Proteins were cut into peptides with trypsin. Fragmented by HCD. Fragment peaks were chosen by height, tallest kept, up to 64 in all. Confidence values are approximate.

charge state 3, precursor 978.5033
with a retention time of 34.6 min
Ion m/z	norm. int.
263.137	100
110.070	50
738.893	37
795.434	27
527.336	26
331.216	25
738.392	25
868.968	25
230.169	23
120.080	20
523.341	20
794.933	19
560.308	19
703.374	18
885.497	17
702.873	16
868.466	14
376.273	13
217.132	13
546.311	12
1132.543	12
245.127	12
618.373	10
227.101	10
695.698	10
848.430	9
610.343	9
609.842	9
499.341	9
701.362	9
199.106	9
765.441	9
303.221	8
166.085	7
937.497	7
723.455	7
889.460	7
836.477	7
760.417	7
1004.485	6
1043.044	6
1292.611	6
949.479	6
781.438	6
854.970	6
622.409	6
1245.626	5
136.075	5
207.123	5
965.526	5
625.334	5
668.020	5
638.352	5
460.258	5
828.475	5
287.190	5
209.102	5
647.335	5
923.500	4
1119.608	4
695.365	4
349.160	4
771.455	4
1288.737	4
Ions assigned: {"166.09": "y1+", "263.14": "y2+", "331.22": "b1+", "527.34": "b3+", "771.46": "b5+", "828.48": "b6+", "885.50": "b7+", "1119.61": "b9+", "560.31": "b9++", "609.84": "b10++", "638.35": "b11++", "702.87": "b12++", "738.39": "b13++", "794.93": "b14++", "868.47": "b15++", "245.13": "y2-H2O+", "303.22": "a1+", "499.34": "a3+", "199.11": "internal TP", "209.10": "internal HA", "227.10": "internal PE", "349.16": "internal GGPH", "110.07": "Imm-H", "120.08": "Imm-F", "230.17": "tag ion", "610.34": "b10++ M+1", "703.37": "b12++ M+1", "738.89": "b13++ M+1", "795.43": "b14++ M+1", "868.97": "b15++ M+1"}
Peptide: [+229.1629]-TPVPFGGPHVGEAIFHAGTPFVPEPF
Estimated probability: 99%
Modified residues: a TMT 6/10/11-plex tag on the N-terminus
Precursor mass error: -8.0 ppm
Backbone bonds with an ion: 14 of 25
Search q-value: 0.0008
Neutral mass: 2932.488 Da
Cleavage: one end was not made by the enzyme
Residues whose order the peaks leave open: P2-V3, P4-F5, P8-H9, H16-E24